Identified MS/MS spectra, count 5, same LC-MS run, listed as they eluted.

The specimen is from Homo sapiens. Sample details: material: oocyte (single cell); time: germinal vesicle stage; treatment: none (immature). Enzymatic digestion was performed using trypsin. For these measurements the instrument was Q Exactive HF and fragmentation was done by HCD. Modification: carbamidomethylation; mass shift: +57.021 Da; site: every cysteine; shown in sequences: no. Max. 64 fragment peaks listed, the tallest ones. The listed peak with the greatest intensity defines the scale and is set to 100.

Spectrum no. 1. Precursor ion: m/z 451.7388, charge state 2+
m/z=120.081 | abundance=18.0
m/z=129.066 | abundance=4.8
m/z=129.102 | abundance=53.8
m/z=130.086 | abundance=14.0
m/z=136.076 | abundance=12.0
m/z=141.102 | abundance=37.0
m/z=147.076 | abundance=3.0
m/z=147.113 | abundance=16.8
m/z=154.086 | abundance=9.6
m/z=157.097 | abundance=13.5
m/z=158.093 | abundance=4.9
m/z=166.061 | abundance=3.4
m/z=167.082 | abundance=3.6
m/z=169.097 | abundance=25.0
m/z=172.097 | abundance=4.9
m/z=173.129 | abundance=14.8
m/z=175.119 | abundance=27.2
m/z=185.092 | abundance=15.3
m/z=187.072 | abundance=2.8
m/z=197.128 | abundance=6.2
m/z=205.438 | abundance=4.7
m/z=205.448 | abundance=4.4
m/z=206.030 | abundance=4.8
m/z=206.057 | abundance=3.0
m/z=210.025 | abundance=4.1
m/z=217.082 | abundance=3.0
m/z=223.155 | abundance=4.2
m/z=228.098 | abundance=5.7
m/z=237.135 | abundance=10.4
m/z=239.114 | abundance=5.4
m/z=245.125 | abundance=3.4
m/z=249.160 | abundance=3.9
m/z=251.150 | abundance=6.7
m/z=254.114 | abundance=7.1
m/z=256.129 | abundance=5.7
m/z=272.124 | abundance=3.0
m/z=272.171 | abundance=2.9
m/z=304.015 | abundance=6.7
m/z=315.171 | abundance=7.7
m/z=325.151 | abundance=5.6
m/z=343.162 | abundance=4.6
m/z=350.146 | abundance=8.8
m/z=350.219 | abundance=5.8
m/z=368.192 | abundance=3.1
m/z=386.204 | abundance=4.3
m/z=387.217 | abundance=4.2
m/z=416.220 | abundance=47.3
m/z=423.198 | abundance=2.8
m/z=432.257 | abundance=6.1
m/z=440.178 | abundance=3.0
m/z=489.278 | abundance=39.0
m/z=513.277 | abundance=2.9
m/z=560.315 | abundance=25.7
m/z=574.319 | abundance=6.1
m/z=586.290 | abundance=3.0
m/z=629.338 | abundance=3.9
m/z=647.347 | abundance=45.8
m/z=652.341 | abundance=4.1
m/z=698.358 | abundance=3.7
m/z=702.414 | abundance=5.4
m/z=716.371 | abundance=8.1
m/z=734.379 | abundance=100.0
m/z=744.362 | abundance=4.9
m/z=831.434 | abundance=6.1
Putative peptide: APSSAGGLSR
ID confidence: confident, 99%
Alternatives: n/a
Chemical formula: C36H63N13O14; Bonds covered: 7 of 9; Source protein: Histone H1.8 (H1-8, Q8IZA3); Position in protein: 227-236; Stretches of unproven order: G7-S9
Ions assigned:
m/z=120.081 | abundance=18.0 | annotation=?
m/z=129.066 | abundance=4.8 | annotation=int. AG
m/z=129.102 | abundance=53.8 | annotation=?
m/z=130.086 | abundance=14.0 | annotation=?
m/z=136.076 | abundance=12.0 | annotation=?
m/z=141.102 | abundance=37.0 | annotation=a(2)
m/z=147.076 | abundance=3.0 | annotation=?
m/z=147.113 | abundance=16.8 | annotation=?
m/z=154.086 | abundance=9.6 | annotation=?
m/z=157.097 | abundance=13.5 | annotation=int. PS-CO
m/z=158.093 | abundance=4.9 | annotation=y(1)-NH3
m/z=166.061 | abundance=3.4 | annotation=?
m/z=167.082 | abundance=3.6 | annotation=int. PS-H2O
m/z=169.097 | abundance=25.0 | annotation=b(2)
m/z=172.097 | abundance=4.9 | annotation=?
m/z=173.129 | abundance=14.8 | annotation=?
m/z=175.119 | abundance=27.2 | annotation=y(1)
m/z=185.092 | abundance=15.3 | annotation=int. PS
m/z=187.072 | abundance=2.8 | annotation=?
m/z=197.128 | abundance=6.2 | annotation=?
m/z=205.438 | abundance=4.7 | annotation=?
m/z=205.448 | abundance=4.4 | annotation=?
m/z=206.030 | abundance=4.8 | annotation=?
m/z=206.057 | abundance=3.0 | annotation=?
m/z=210.025 | abundance=4.1 | annotation=?
m/z=217.082 | abundance=3.0 | annotation=?
m/z=223.155 | abundance=4.2 | annotation=?
m/z=228.098 | abundance=5.7 | annotation=?
m/z=237.135 | abundance=10.4 | annotation=?
m/z=239.114 | abundance=5.4 | annotation=?
m/z=245.125 | abundance=3.4 | annotation=y(2)-NH3
m/z=249.160 | abundance=3.9 | annotation=?
m/z=251.150 | abundance=6.7 | annotation=?
m/z=254.114 | abundance=7.1 | annotation=int. PSS-H2O
m/z=256.129 | abundance=5.7 | annotation=b(3)
m/z=272.124 | abundance=3.0 | annotation=int. PSS
m/z=272.171 | abundance=2.9 | annotation=?
m/z=304.015 | abundance=6.7 | annotation=?
m/z=315.171 | abundance=7.7 | annotation=y(7)-H2O 2+
m/z=325.151 | abundance=5.6 | annotation=b(4)-H2O
m/z=343.162 | abundance=4.6 | annotation=b(4)
m/z=350.146 | abundance=8.8 | annotation=?
m/z=350.219 | abundance=5.8 | annotation=?
m/z=368.192 | abundance=3.1 | annotation=?
m/z=386.204 | abundance=4.3 | annotation=?
m/z=387.217 | abundance=4.2 | annotation=?
m/z=416.220 | abundance=47.3 | annotation=y(9) 2+
m/z=423.198 | abundance=2.8 | annotation=?
m/z=432.257 | abundance=6.1 | annotation=y(4)
m/z=440.178 | abundance=3.0 | annotation=?
m/z=489.278 | abundance=39.0 | annotation=y(5)
m/z=513.277 | abundance=2.9 | annotation=?
m/z=560.315 | abundance=25.7 | annotation=y(6)
m/z=574.319 | abundance=6.1 | annotation=?
m/z=586.290 | abundance=3.0 | annotation=?
m/z=629.338 | abundance=3.9 | annotation=y(7)-H2O
m/z=647.347 | abundance=45.8 | annotation=y(7)
m/z=652.341 | abundance=4.1 | annotation=?
m/z=698.358 | abundance=3.7 | annotation=?
m/z=702.414 | abundance=5.4 | annotation=?
m/z=716.371 | abundance=8.1 | annotation=y(8)-H2O
m/z=734.379 | abundance=100.0 | annotation=y(8)
m/z=744.362 | abundance=4.9 | annotation=?
m/z=831.434 | abundance=6.1 | annotation=y(9)

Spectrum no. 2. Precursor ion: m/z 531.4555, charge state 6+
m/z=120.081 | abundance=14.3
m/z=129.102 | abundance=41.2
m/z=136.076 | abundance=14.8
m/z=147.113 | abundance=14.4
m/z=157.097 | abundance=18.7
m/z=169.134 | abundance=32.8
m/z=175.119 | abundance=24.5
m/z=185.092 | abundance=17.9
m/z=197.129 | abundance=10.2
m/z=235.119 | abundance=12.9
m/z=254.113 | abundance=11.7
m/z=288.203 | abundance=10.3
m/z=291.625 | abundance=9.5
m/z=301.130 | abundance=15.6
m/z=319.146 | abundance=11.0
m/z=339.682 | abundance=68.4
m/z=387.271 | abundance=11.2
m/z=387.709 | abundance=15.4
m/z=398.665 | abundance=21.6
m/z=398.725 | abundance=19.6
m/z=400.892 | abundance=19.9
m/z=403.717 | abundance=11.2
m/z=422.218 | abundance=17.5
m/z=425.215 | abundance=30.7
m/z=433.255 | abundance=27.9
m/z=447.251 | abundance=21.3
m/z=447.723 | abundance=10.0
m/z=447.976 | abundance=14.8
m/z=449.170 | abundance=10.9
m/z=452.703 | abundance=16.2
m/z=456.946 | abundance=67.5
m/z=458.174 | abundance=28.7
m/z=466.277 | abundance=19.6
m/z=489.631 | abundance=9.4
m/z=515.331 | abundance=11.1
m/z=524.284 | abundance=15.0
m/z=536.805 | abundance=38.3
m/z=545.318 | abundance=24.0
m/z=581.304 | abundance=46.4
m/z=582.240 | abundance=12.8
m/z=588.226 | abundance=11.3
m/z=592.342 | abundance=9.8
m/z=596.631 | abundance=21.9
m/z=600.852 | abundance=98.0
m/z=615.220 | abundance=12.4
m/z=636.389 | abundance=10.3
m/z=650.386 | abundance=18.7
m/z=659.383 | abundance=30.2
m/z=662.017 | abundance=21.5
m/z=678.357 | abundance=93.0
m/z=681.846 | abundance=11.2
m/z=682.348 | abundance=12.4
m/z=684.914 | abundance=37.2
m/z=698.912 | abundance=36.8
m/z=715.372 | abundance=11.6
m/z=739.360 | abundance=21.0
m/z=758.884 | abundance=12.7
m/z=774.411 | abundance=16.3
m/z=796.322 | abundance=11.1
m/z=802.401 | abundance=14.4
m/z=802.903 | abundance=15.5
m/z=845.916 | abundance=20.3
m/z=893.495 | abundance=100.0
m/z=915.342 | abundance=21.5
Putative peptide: RPVRPHTVEKPVPSSSGGDAHVPHGSQVIR
ID confidence: confident, 99%
Alternatives: n/a
Chemical formula: C137H223N47O41; Bonds covered: 16 of 29; Source protein: Presequence protease, mitochondrial (PITRM1, Q5JRX3); Position in protein: 811-840; Stretches of unproven order: R1-E9, G17-D19, A20-V22, G25-S26
Ions assigned:
m/z=120.081 | abundance=14.3 | annotation=?
m/z=129.102 | abundance=41.2 | annotation=?
m/z=136.076 | abundance=14.8 | annotation=?
m/z=147.113 | abundance=14.4 | annotation=?
m/z=157.097 | abundance=18.7 | annotation=int. PS-CO
m/z=169.134 | abundance=32.8 | annotation=int. PV-CO
m/z=175.119 | abundance=24.5 | annotation=y(1)
m/z=185.092 | abundance=17.9 | annotation=int. PS
m/z=197.129 | abundance=10.2 | annotation=int. PV
m/z=235.119 | abundance=12.9 | annotation=int. PH
m/z=254.113 | abundance=11.7 | annotation=?
m/z=288.203 | abundance=10.3 | annotation=y(2)
m/z=291.625 | abundance=9.5 | annotation=?
m/z=301.130 | abundance=15.6 | annotation=?
m/z=319.146 | abundance=11.0 | annotation=?
m/z=339.682 | abundance=68.4 | annotation=?
m/z=387.271 | abundance=11.2 | annotation=y(3)
m/z=387.709 | abundance=15.4 | annotation=?
m/z=398.665 | abundance=21.6 | annotation=?
m/z=398.725 | abundance=19.6 | annotation=y(7) 2+
m/z=400.892 | abundance=19.9 | annotation=y(11) 3+
m/z=403.717 | abundance=11.2 | annotation=?
m/z=422.218 | abundance=17.5 | annotation=?
m/z=425.215 | abundance=30.7 | annotation=?
m/z=433.255 | abundance=27.9 | annotation=b(11) 3+
m/z=447.251 | abundance=21.3 | annotation=y(8) 2+
m/z=447.723 | abundance=10.0 | annotation=?
m/z=447.976 | abundance=14.8 | annotation=?
m/z=449.170 | abundance=10.9 | annotation=?
m/z=452.703 | abundance=16.2 | annotation=?
m/z=456.946 | abundance=67.5 | annotation=?
m/z=458.174 | abundance=28.7 | annotation=?
m/z=466.277 | abundance=19.6 | annotation=b(12) 3+
m/z=489.631 | abundance=9.4 | annotation=?
m/z=515.331 | abundance=11.1 | annotation=y(4)
m/z=524.284 | abundance=15.0 | annotation=?
m/z=536.805 | abundance=38.3 | annotation=b(9) 2+
m/z=545.318 | abundance=24.0 | annotation=?
m/z=581.304 | abundance=46.4 | annotation=?
m/z=582.240 | abundance=12.8 | annotation=?
m/z=588.226 | abundance=11.3 | annotation=?
m/z=592.342 | abundance=9.8 | annotation=b(10)-NH3 2+
m/z=596.631 | abundance=21.9 | annotation=y(18) 3+
m/z=600.852 | abundance=98.0 | annotation=b(10) 2+
m/z=615.220 | abundance=12.4 | annotation=?
m/z=636.389 | abundance=10.3 | annotation=?
m/z=650.386 | abundance=18.7 | annotation=?
m/z=659.383 | abundance=30.2 | annotation=y(6)
m/z=662.017 | abundance=21.5 | annotation=b(19) 3+
m/z=678.357 | abundance=93.0 | annotation=?
m/z=681.846 | abundance=11.2 | annotation=?
m/z=682.348 | abundance=12.4 | annotation=?
m/z=684.914 | abundance=37.2 | annotation=?
m/z=698.912 | abundance=36.8 | annotation=b(12) 2+
m/z=715.372 | abundance=11.6 | annotation=y(14) 2+
m/z=739.360 | abundance=21.0 | annotation=?
m/z=758.884 | abundance=12.7 | annotation=y(15) 2+
m/z=774.411 | abundance=16.3 | annotation=?
m/z=796.322 | abundance=11.1 | annotation=?
m/z=802.401 | abundance=14.4 | annotation=y(16) 2+
m/z=802.903 | abundance=15.5 | annotation=y(16) 2+ M+1
m/z=845.916 | abundance=20.3 | annotation=y(17) 2+
m/z=893.495 | abundance=100.0 | annotation=y(8)
m/z=915.342 | abundance=21.5 | annotation=?

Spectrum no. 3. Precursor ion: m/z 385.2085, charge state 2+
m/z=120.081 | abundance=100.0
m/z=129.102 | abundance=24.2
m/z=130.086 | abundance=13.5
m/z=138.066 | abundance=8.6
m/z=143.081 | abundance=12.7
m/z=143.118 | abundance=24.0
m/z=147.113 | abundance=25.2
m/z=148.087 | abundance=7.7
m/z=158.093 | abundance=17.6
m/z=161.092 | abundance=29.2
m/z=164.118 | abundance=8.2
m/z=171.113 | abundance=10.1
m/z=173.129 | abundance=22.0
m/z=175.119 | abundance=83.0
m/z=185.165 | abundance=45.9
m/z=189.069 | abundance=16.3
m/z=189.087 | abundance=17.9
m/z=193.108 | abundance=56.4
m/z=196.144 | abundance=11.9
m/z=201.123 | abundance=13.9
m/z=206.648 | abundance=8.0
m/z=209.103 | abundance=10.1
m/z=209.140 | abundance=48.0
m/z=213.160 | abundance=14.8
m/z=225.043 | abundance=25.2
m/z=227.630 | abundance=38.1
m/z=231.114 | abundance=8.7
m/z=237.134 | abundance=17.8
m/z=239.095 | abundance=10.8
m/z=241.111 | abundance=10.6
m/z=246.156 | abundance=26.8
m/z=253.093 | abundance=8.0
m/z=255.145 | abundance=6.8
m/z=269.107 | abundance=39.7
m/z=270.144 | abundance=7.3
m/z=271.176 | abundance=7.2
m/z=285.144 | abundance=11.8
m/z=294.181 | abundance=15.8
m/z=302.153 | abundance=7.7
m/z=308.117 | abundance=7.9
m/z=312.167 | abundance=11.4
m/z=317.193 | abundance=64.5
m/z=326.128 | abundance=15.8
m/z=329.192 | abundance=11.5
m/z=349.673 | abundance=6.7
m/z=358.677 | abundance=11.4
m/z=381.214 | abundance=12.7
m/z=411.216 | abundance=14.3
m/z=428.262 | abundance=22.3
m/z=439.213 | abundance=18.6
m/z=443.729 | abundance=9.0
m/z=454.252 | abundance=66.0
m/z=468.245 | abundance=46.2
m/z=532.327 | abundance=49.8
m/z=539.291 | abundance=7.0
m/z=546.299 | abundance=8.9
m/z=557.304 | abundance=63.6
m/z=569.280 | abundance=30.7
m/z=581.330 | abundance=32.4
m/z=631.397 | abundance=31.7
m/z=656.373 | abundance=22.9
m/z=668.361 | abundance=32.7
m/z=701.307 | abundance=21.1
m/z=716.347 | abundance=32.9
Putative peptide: TSISSFK
ID confidence: confident, 99%
Alternatives: n/a
Chemical formula: C34H56N8O12; Bonds covered: 6 of 6; Stretches of unproven order: none
Ions assigned:
m/z=120.081 | abundance=100.0 | annotation=imm F
m/z=129.102 | abundance=24.2 | annotation=y(1)-H2O
m/z=130.086 | abundance=13.5 | annotation=y(1)-NH3
m/z=138.066 | abundance=8.6 | annotation=?
m/z=143.081 | abundance=12.7 | annotation=?
m/z=143.118 | abundance=24.0 | annotation=?
m/z=147.113 | abundance=25.2 | annotation=y(1)
m/z=148.087 | abundance=7.7 | annotation=?
m/z=158.093 | abundance=17.6 | annotation=?
m/z=161.092 | abundance=29.2 | annotation=a(2)
m/z=164.118 | abundance=8.2 | annotation=?
m/z=171.113 | abundance=10.1 | annotation=?
m/z=173.129 | abundance=22.0 | annotation=?
m/z=175.119 | abundance=83.0 | annotation=?
m/z=185.165 | abundance=45.9 | annotation=?
m/z=189.069 | abundance=16.3 | annotation=?
m/z=189.087 | abundance=17.9 | annotation=b(2)
m/z=193.108 | abundance=56.4 | annotation=?
m/z=196.144 | abundance=11.9 | annotation=?
m/z=201.123 | abundance=13.9 | annotation=?
m/z=206.648 | abundance=8.0 | annotation=?
m/z=209.103 | abundance=10.1 | annotation=?
m/z=209.140 | abundance=48.0 | annotation=?
m/z=213.160 | abundance=14.8 | annotation=?
m/z=225.043 | abundance=25.2 | annotation=?
m/z=227.630 | abundance=38.1 | annotation=?
m/z=231.114 | abundance=8.7 | annotation=?
m/z=237.134 | abundance=17.8 | annotation=?
m/z=239.095 | abundance=10.8 | annotation=?
m/z=241.111 | abundance=10.6 | annotation=?
m/z=246.156 | abundance=26.8 | annotation=?
m/z=253.093 | abundance=8.0 | annotation=?
m/z=255.145 | abundance=6.8 | annotation=?
m/z=269.107 | abundance=39.7 | annotation=?
m/z=270.144 | abundance=7.3 | annotation=?
m/z=271.176 | abundance=7.2 | annotation=?
m/z=285.144 | abundance=11.8 | annotation=?
m/z=294.181 | abundance=15.8 | annotation=y(2)
m/z=302.153 | abundance=7.7 | annotation=?
m/z=308.117 | abundance=7.9 | annotation=?
m/z=312.167 | abundance=11.4 | annotation=?
m/z=317.193 | abundance=64.5 | annotation=?
m/z=326.128 | abundance=15.8 | annotation=?
m/z=329.192 | abundance=11.5 | annotation=?
m/z=349.673 | abundance=6.7 | annotation=?
m/z=358.677 | abundance=11.4 | annotation=?
m/z=381.214 | abundance=12.7 | annotation=y(3)
m/z=411.216 | abundance=14.3 | annotation=?
m/z=428.262 | abundance=22.3 | annotation=?
m/z=439.213 | abundance=18.6 | annotation=?
m/z=443.729 | abundance=9.0 | annotation=?
m/z=454.252 | abundance=66.0 | annotation=?
m/z=468.245 | abundance=46.2 | annotation=y(4)
m/z=532.327 | abundance=49.8 | annotation=?
m/z=539.291 | abundance=7.0 | annotation=?
m/z=546.299 | abundance=8.9 | annotation=?
m/z=557.304 | abundance=63.6 | annotation=?
m/z=569.280 | abundance=30.7 | annotation=?
m/z=581.330 | abundance=32.4 | annotation=y(5)
m/z=631.397 | abundance=31.7 | annotation=?
m/z=656.373 | abundance=22.9 | annotation=?
m/z=668.361 | abundance=32.7 | annotation=y(6)
m/z=701.307 | abundance=21.1 | annotation=?
m/z=716.347 | abundance=32.9 | annotation=?
Apparently also in the isolation window: HMGLFDHAAR/3 at m/z 385.52, with y(1) 175.119, y(2) 246.156, b(2) 269.107, y(3) 317.193, b(3) 326.128, b(4) 439.213, y(4) 454.252, y(5) 569.280, b(6) 701.307, y(6) 716.347

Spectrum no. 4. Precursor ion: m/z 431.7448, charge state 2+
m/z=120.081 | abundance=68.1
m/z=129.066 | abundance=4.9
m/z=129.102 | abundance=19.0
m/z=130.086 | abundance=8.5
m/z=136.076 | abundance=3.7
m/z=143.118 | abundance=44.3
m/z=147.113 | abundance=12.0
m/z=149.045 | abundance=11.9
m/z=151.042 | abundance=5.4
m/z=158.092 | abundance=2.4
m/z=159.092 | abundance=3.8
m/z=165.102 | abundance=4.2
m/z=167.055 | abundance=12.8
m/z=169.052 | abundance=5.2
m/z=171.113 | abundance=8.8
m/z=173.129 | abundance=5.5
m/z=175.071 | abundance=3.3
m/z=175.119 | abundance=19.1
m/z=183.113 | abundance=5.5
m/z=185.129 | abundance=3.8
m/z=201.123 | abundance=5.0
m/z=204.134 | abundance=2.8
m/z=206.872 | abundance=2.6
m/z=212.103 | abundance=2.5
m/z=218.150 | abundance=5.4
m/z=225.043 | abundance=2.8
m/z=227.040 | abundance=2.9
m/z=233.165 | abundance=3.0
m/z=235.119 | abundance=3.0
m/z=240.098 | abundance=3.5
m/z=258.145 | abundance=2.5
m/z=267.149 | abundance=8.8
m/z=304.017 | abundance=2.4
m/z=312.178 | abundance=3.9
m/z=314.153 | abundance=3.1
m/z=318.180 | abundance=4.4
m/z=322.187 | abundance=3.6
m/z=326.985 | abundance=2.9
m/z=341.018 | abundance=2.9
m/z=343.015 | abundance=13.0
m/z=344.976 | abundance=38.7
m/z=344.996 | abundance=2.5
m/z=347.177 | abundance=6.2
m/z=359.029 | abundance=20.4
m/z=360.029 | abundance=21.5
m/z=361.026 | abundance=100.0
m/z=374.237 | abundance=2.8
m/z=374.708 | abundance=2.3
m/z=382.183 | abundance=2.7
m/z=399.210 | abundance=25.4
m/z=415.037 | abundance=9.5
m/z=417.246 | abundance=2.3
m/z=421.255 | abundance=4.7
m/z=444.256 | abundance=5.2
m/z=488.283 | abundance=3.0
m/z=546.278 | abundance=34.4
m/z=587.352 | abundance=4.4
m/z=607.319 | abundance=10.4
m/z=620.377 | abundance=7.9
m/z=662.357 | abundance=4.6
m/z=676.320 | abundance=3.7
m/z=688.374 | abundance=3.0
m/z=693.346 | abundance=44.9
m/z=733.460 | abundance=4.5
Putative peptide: FQVAVNGK
ID confidence: confident, 99%
Alternatives: n/a
Chemical formula: C39H63N11O11; Bonds covered: 6 of 7; Source protein: Galectin-8 (LGALS8, O00214); Position in protein: 114-121; Stretches of unproven order: F1-Q2
Ions assigned:
m/z=120.081 | abundance=68.1 | annotation=imm F
m/z=129.066 | abundance=4.9 | annotation=?
m/z=129.102 | abundance=19.0 | annotation=y(1)-H2O
m/z=130.086 | abundance=8.5 | annotation=y(1)-NH3
m/z=136.076 | abundance=3.7 | annotation=?
m/z=143.118 | abundance=44.3 | annotation=?
m/z=147.113 | abundance=12.0 | annotation=y(1)
m/z=149.045 | abundance=11.9 | annotation=?
m/z=151.042 | abundance=5.4 | annotation=?
m/z=158.092 | abundance=2.4 | annotation=?
m/z=159.092 | abundance=3.8 | annotation=?
m/z=165.102 | abundance=4.2 | annotation=?
m/z=167.055 | abundance=12.8 | annotation=?
m/z=169.052 | abundance=5.2 | annotation=?
m/z=171.113 | abundance=8.8 | annotation=?
m/z=173.129 | abundance=5.5 | annotation=?
m/z=175.071 | abundance=3.3 | annotation=?
m/z=175.119 | abundance=19.1 | annotation=?
m/z=183.113 | abundance=5.5 | annotation=?
m/z=185.129 | abundance=3.8 | annotation=?
m/z=201.123 | abundance=5.0 | annotation=?
m/z=204.134 | abundance=2.8 | annotation=y(2)
m/z=206.872 | abundance=2.6 | annotation=?
m/z=212.103 | abundance=2.5 | annotation=?
m/z=218.150 | abundance=5.4 | annotation=?
m/z=225.043 | abundance=2.8 | annotation=?
m/z=227.040 | abundance=2.9 | annotation=?
m/z=233.165 | abundance=3.0 | annotation=?
m/z=235.119 | abundance=3.0 | annotation=?
m/z=240.098 | abundance=3.5 | annotation=?
m/z=258.145 | abundance=2.5 | annotation=?
m/z=267.149 | abundance=8.8 | annotation=?
m/z=304.017 | abundance=2.4 | annotation=?
m/z=312.178 | abundance=3.9 | annotation=?
m/z=314.153 | abundance=3.1 | annotation=?
m/z=318.180 | abundance=4.4 | annotation=y(3)
m/z=322.187 | abundance=3.6 | annotation=?
m/z=326.985 | abundance=2.9 | annotation=?
m/z=341.018 | abundance=2.9 | annotation=?
m/z=343.015 | abundance=13.0 | annotation=?
m/z=344.976 | abundance=38.7 | annotation=?
m/z=344.996 | abundance=2.5 | annotation=?
m/z=347.177 | abundance=6.2 | annotation=?
m/z=359.029 | abundance=20.4 | annotation=?
m/z=360.029 | abundance=21.5 | annotation=?
m/z=361.026 | abundance=100.0 | annotation=?
m/z=374.237 | abundance=2.8 | annotation=?
m/z=374.708 | abundance=2.3 | annotation=?
m/z=382.183 | abundance=2.7 | annotation=?
m/z=399.210 | abundance=25.4 | annotation=?
m/z=415.037 | abundance=9.5 | annotation=?
m/z=417.246 | abundance=2.3 | annotation=y(4)
m/z=421.255 | abundance=4.7 | annotation=?
m/z=444.256 | abundance=5.2 | annotation=?
m/z=488.283 | abundance=3.0 | annotation=y(5)
m/z=546.278 | abundance=34.4 | annotation=?
m/z=587.352 | abundance=4.4 | annotation=y(6)
m/z=607.319 | abundance=10.4 | annotation=?
m/z=620.377 | abundance=7.9 | annotation=?
m/z=662.357 | abundance=4.6 | annotation=?
m/z=676.320 | abundance=3.7 | annotation=?
m/z=688.374 | abundance=3.0 | annotation=?
m/z=693.346 | abundance=44.9 | annotation=?
m/z=733.460 | abundance=4.5 | annotation=?

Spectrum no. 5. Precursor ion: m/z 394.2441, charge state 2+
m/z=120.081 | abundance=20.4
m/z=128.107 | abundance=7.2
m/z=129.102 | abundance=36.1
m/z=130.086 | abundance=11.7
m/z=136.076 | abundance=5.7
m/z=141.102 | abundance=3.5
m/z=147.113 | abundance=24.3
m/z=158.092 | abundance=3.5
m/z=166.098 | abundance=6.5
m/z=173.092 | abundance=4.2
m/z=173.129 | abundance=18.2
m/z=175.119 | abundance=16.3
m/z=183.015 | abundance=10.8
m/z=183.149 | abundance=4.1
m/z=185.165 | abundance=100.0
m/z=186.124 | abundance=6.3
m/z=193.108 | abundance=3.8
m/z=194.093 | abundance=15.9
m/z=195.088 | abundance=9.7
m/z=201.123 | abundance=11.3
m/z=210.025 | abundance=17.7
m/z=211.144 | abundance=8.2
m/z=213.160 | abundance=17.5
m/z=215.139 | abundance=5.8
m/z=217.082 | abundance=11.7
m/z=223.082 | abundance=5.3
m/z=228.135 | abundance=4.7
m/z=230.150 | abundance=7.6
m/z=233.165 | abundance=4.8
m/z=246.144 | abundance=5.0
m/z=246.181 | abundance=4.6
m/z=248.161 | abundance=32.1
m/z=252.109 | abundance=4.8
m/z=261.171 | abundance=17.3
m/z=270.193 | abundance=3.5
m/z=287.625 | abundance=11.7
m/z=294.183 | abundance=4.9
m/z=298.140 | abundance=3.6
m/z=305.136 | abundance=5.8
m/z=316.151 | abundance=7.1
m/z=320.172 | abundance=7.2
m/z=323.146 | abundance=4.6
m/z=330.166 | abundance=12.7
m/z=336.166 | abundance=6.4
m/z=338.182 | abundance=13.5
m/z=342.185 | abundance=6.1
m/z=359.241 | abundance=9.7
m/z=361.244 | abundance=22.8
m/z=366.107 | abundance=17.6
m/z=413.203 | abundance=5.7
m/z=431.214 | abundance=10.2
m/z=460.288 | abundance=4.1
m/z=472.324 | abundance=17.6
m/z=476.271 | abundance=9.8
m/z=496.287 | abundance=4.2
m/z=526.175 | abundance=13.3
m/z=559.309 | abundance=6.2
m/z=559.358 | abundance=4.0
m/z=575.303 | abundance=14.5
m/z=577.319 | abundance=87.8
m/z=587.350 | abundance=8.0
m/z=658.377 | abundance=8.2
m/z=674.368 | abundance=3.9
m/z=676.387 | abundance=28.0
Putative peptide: VTPLMVK
ID confidence: probable, 90%
Alternatives: n/a
Chemical formula: C36H66N8O9S; Bonds covered: 3 of 6; Source protein: Selenide, water dikinase 2 (SEPHS2, Q99611); Position in protein: 191-197; Stretches of unproven order: V1-T2, P3-M5
Ions assigned:
m/z=120.081 | abundance=20.4 | annotation=?
m/z=128.107 | abundance=7.2 | annotation=?
m/z=129.102 | abundance=36.1 | annotation=y(1)-H2O
m/z=130.086 | abundance=11.7 | annotation=y(1)-NH3
m/z=136.076 | abundance=5.7 | annotation=?
m/z=141.102 | abundance=3.5 | annotation=?
m/z=147.113 | abundance=24.3 | annotation=y(1)
m/z=158.092 | abundance=3.5 | annotation=?
m/z=166.098 | abundance=6.5 | annotation=?
m/z=173.092 | abundance=4.2 | annotation=?
m/z=173.129 | abundance=18.2 | annotation=a(2)
m/z=175.119 | abundance=16.3 | annotation=?
m/z=183.015 | abundance=10.8 | annotation=?
m/z=183.149 | abundance=4.1 | annotation=?
m/z=185.165 | abundance=100.0 | annotation=?
m/z=186.124 | abundance=6.3 | annotation=?
m/z=193.108 | abundance=3.8 | annotation=?
m/z=194.093 | abundance=15.9 | annotation=?
m/z=195.088 | abundance=9.7 | annotation=?
m/z=201.123 | abundance=11.3 | annotation=b(2)
m/z=210.025 | abundance=17.7 | annotation=?
m/z=211.144 | abundance=8.2 | annotation=?
m/z=213.160 | abundance=17.5 | annotation=?
m/z=215.139 | abundance=5.8 | annotation=?
m/z=217.082 | abundance=11.7 | annotation=?
m/z=223.082 | abundance=5.3 | annotation=?
m/z=228.135 | abundance=4.7 | annotation=?
m/z=230.150 | abundance=7.6 | annotation=?
m/z=233.165 | abundance=4.8 | annotation=?
m/z=246.144 | abundance=5.0 | annotation=?
m/z=246.181 | abundance=4.6 | annotation=y(2)
m/z=248.161 | abundance=32.1 | annotation=?
m/z=252.109 | abundance=4.8 | annotation=?
m/z=261.171 | abundance=17.3 | annotation=?
m/z=270.193 | abundance=3.5 | annotation=?
m/z=287.625 | abundance=11.7 | annotation=?
m/z=294.183 | abundance=4.9 | annotation=y(5) 2+
m/z=298.140 | abundance=3.6 | annotation=?
m/z=305.136 | abundance=5.8 | annotation=?
m/z=316.151 | abundance=7.1 | annotation=?
m/z=320.172 | abundance=7.2 | annotation=?
m/z=323.146 | abundance=4.6 | annotation=?
m/z=330.166 | abundance=12.7 | annotation=?
m/z=336.166 | abundance=6.4 | annotation=?
m/z=338.182 | abundance=13.5 | annotation=?
m/z=342.185 | abundance=6.1 | annotation=?
m/z=359.241 | abundance=9.7 | annotation=?
m/z=361.244 | abundance=22.8 | annotation=?
m/z=366.107 | abundance=17.6 | annotation=?
m/z=413.203 | abundance=5.7 | annotation=?
m/z=431.214 | abundance=10.2 | annotation=?
m/z=460.288 | abundance=4.1 | annotation=?
m/z=472.324 | abundance=17.6 | annotation=?
m/z=476.271 | abundance=9.8 | annotation=?
m/z=496.287 | abundance=4.2 | annotation=?
m/z=526.175 | abundance=13.3 | annotation=?
m/z=559.309 | abundance=6.2 | annotation=?
m/z=559.358 | abundance=4.0 | annotation=?
m/z=575.303 | abundance=14.5 | annotation=?
m/z=577.319 | abundance=87.8 | annotation=?
m/z=587.350 | abundance=8.0 | annotation=?
m/z=658.377 | abundance=8.2 | annotation=?
m/z=674.368 | abundance=3.9 | annotation=?
m/z=676.387 | abundance=28.0 | annotation=?